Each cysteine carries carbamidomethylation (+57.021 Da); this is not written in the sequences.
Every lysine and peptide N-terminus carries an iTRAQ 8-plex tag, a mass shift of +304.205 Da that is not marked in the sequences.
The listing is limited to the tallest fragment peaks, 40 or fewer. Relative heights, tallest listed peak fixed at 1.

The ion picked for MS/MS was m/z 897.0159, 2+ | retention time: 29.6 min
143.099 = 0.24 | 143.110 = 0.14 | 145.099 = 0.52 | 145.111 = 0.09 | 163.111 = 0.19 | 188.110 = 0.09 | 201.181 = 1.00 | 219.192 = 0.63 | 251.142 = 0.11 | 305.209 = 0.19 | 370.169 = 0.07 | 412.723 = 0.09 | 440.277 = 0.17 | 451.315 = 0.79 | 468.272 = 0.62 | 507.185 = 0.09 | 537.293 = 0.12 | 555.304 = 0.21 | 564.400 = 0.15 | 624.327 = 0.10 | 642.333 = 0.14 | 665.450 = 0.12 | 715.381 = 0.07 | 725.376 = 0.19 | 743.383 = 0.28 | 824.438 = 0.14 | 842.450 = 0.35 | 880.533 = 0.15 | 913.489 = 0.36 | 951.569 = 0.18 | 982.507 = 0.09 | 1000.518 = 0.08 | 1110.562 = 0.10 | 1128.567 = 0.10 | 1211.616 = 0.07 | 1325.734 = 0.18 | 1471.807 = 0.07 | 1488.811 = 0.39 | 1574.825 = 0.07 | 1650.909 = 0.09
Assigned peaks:
451.315 → y1
564.400 → y2
665.450 → y3
880.533 → y5
951.569 → y6
468.272 → b1
555.304 → b2
642.333 → b3
743.383 → b4
842.450 → b5
913.489 → b6
1000.518 → b7
1128.567 → b8
537.293 → b2-H2O
624.327 → b3-H2O
725.376 → b4-H2O
824.438 → b5-H2O
982.507 → b7-H2O
1110.562 → b8-H2O
1211.616 → b9-H2O
440.277 → a1
305.209 → tag ion
First choice: YSSTVASQTIK [99%]
Modifications: only the fixed ones
Elemental formula: C65[13C]14H133N19[15N]2O25
Calculated monoisotopic mass: 1792.0192 Da
Cleavages seen: 10 of 10
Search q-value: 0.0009
Neutral mass: 1792.017 Da
Order taken from the database: none

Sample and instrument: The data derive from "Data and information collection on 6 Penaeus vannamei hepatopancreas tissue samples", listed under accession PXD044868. The material is from Penaeus vannamei. Conditions of this sample: material: hepatopancreas; treatment: white spot syndrome virus infection; time: 12 h post infection. Cleaved with trypsin. Data were collected on Q Exactive HF.